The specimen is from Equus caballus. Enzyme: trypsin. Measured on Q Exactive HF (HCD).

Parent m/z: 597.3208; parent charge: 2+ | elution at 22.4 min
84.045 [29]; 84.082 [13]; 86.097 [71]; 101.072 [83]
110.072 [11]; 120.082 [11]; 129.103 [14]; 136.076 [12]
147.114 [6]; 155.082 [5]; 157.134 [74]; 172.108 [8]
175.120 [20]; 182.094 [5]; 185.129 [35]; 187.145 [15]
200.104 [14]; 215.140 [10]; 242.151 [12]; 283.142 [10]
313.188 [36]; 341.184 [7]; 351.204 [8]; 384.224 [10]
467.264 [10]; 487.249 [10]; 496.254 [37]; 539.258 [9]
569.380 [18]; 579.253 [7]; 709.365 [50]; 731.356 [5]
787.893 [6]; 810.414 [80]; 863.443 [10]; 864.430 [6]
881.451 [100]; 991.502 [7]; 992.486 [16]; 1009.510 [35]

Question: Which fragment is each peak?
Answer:
ion	m/z
y1	175.120
y4	539.258
y6	709.365
y7	810.414
y8	881.451
y9	1009.510
b2	185.129
b3	313.188
b4	384.224
y5-17	579.253
y8-18	863.443
y8-17	864.430
y9-18	991.502
y9-17	992.486
y9-18(2+)	496.254
b5-18	467.264
a2	157.134
int. QA-28	172.108
int. TI-28	187.145
int. QA	200.104
int. TI	215.140
int. LQ	242.151
Imm-Q-17	84.045
Imm-L/I	86.097
Imm-Q	101.072
Imm-Y	136.076

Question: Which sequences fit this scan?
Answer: ALQATIGNSYR
Conf.: confident, 99%

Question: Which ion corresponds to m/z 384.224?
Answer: The ion b4 gives the peak at m/z 384.224; it corresponds to the first 4 residues (ALQA), charge 1+.